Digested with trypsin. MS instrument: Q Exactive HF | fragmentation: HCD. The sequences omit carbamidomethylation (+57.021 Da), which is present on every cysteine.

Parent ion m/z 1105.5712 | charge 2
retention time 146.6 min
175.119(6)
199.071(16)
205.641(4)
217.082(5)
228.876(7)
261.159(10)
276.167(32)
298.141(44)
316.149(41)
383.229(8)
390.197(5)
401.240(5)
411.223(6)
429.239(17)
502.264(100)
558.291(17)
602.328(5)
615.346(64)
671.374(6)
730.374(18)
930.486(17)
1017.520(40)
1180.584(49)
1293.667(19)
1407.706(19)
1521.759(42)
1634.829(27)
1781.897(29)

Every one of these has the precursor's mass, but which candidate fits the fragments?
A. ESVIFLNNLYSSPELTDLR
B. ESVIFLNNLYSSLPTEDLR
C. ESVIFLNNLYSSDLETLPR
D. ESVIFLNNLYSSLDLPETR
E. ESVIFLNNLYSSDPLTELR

D.

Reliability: firm, 99%
Peak assignments: y(1) 175.119, b(2)-H2O 199.071, b(2) 217.082, int(IF) 261.159, y(2) 276.167, b(3)-H2O 298.141, b(3) 316.149, a(4) 401.240, b(4)-H2O 411.223, b(4) 429.239, y(4) 502.264, b(5)-H2O 558.291, y(5) 615.346, b(6)-H2O 671.374, y(6) 730.374, y(8) 930.486, y(9) 1017.520, y(10) 1180.584, y(11) 1293.667, y(12) 1407.706, y(13) 1521.759, y(14) 1634.829, y(15) 1781.897